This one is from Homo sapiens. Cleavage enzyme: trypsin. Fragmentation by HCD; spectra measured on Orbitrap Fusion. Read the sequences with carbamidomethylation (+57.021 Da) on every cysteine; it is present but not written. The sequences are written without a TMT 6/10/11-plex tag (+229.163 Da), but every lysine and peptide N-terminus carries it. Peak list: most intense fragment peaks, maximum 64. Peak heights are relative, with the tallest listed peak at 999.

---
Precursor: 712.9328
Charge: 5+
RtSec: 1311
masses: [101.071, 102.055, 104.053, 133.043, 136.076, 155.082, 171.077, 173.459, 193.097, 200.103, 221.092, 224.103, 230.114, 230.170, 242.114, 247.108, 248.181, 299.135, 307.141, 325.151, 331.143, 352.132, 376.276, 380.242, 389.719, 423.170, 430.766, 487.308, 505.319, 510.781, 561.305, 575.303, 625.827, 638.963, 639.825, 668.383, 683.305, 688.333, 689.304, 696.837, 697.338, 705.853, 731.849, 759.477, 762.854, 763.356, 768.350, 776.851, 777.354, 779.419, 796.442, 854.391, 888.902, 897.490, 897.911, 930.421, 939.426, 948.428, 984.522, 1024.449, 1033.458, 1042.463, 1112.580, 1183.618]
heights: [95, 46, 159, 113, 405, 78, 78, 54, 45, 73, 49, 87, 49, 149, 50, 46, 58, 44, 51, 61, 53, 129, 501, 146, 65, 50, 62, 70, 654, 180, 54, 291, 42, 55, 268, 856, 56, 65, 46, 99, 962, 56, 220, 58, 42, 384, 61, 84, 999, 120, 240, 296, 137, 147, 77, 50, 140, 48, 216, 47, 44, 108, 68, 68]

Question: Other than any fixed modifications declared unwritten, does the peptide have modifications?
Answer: Nope.

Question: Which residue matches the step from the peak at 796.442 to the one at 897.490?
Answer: Difference 101.048, in line with threonine (T) (residue mass 101.048).

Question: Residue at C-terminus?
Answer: The residue is lysine (K).

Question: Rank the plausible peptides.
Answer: GKDTCEEDCPGSTMGYMAQSTQYEK
Reliability: near certain, 99%

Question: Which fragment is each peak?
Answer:
| m/z | ion |
|---|---|
| 101.071 | imm(Q) |
| 102.055 | imm(E) |
| 104.053 | imm(M) |
| 133.043 | imm(C(cam)) |
| 136.076 | imm(Y) |
| 155.082 | internal PG |
| 193.097 | internal GY-CO |
| 200.103 | internal AQ |
| 221.092 | internal GY |
| 224.103 | internal PGS-H2O |
| 230.114 | internal TQ |
| 230.170 | intact tag |
| 242.114 | internal PGS |
| 331.143 | internal MAQ |
| 352.132 | internal MGY |
| 376.276 | y1+ |
| 380.242 | b3++ |
| 389.719 | y4-H2O++ |
| 423.170 | internal GYMA |
| 430.766 | b4++ |
| 487.308 | y2-H2O+ |
| 505.319 | y2+ |
| 510.781 | b5++ |
| 575.303 | b6++ |
| 639.825 | b7++ |
| 668.383 | y3+ |
| 688.333 | b8-H2O++ |
| 697.338 | b8++ |
| 759.477 | b3+ |
| 768.350 | b9-H2O++ |
| 777.354 | b9++ |
| 779.419 | y4-NH3+ |
| 796.442 | y4+ |
| 854.391 | b11++ |
| 888.902 | b12-H2O++ |
| 897.490 | y5+ |
| 897.911 | b12++ |
| 939.426 | b13-H2O++ |
| 948.428 | b13++ |
| 984.522 | y6+ |
| 1033.458 | b15-H2O++ |
| 1042.463 | b15++ |
| 1112.580 | y7+ |
| 1183.618 | y8+ |

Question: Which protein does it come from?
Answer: A-kinase anchor protein 4 (AKAP4, Q5JQC9), residues 562 to 586.